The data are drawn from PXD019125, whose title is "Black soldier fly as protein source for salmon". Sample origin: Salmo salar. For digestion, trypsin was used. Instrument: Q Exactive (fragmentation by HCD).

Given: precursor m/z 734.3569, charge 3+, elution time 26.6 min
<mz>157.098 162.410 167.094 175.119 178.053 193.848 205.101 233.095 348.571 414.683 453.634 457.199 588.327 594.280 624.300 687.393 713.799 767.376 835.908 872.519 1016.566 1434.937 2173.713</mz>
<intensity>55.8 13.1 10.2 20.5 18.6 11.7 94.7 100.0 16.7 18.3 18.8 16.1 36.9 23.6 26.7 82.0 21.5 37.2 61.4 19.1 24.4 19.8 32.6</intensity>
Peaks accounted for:
* 175.119 = y1 +R
* 588.327 = y4 +QVW
* 687.393 = y5 +V
* 872.519 = y7 +GK
* 1016.566 = y9 +GS
* 767.376 = y14^2
* 835.908 = y15^2 +H
* 233.095 = b2 +TM
* 205.101 = a2
Rank 1: TMVAQHGMVDDGSGKVQVWR [90%]
Modifications: none
Chemical formula: C93H149N29O29S2
Monoisotopic mass: 2200.0517 Da
Mass error: -1.3 ppm
Intensity explained: 61%
Bonds covered: 8 of 19
From protein: Gelsolin (LOC106584171, A0A1S3PAL0)
Position in protein: 375-394
Species: Salmo salar
Stretches of unproven order: T1-M2, V3-Q5, G7-D11, G12-S13, G14-K15, Q17-W19